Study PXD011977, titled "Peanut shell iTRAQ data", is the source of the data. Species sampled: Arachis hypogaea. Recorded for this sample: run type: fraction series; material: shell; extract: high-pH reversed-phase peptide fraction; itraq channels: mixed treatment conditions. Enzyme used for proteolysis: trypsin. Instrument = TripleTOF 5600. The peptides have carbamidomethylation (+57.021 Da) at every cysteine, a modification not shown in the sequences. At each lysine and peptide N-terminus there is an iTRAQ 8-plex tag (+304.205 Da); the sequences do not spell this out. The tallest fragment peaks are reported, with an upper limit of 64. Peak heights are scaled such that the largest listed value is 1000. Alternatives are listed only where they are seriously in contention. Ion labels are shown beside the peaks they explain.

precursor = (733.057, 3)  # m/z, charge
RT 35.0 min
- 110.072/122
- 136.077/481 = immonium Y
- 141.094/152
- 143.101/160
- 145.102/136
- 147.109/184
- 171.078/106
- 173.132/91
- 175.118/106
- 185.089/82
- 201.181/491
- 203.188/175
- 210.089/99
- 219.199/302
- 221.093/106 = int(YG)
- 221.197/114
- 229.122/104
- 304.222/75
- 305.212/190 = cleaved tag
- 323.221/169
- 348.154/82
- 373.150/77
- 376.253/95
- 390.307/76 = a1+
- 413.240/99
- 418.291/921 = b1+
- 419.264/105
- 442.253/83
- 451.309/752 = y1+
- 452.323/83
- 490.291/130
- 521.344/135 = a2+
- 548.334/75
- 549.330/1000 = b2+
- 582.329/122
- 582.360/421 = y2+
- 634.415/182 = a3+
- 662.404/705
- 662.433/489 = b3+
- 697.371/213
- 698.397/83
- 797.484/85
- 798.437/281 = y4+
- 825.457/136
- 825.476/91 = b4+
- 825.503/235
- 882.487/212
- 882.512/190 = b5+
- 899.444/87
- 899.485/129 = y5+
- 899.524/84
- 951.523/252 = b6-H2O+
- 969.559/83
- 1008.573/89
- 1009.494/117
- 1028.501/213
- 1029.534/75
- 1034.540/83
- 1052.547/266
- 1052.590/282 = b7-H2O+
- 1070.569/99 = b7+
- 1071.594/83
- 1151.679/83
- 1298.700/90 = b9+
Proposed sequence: IMLYGSTVETTDMK
Match probability: 99%
Modified residues: only the fixed ones
Elemental formula: C82[13C]14H161N21[15N]2O30S2
Cleavages seen: 10 of 13